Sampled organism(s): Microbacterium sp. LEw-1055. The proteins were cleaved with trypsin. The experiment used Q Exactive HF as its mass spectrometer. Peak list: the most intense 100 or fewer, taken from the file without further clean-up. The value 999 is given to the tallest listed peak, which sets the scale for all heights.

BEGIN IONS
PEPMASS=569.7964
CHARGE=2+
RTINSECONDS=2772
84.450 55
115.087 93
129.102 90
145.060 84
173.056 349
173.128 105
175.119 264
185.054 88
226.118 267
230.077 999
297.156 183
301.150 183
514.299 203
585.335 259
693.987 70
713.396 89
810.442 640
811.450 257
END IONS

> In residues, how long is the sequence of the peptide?
Peptide length = 11 residues.

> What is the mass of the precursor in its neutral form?
The m/z less the proton mass (1.00728), all multiplied by 2, is 1137.578 Da.

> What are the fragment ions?
175.119 y1+ +R, 514.299 y4+ +PLE, 585.335 y5+ +A, 713.396 y6+ +Q, 810.442 y7+ +P, 173.056 b2+ +DG, 230.077 b3+ +G, 145.060 a2+, 226.118 int PQ, 297.156 int PQA, 811.450 y7+ isotope

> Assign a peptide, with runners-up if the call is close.
1. DGGVPQAPLER	0.99

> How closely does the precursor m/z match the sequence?
Taking 569.7962 as the calculated m/z, the error equals +0.4 ppm.